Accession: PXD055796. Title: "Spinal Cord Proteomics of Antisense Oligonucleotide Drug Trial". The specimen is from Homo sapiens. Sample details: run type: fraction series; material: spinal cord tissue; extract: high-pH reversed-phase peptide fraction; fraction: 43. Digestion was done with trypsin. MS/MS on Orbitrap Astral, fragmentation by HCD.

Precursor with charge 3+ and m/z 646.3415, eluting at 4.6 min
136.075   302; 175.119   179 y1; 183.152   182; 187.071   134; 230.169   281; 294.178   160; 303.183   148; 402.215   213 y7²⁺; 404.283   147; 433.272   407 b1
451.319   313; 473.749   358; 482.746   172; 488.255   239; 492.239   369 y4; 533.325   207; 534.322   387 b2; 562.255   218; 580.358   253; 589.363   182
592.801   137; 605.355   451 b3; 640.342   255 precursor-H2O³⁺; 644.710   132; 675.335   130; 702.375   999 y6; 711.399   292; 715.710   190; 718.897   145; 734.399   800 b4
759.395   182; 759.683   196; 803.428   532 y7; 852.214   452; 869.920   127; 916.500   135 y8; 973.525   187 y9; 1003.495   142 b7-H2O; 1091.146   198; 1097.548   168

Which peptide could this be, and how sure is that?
{"[+304.2071]-QTAEETGLTPLETSR": 0.99}

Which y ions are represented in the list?
y1, y4, y6, y7, y8 and y9.

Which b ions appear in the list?
b1, b2, b3 and b4.

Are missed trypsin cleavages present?
No.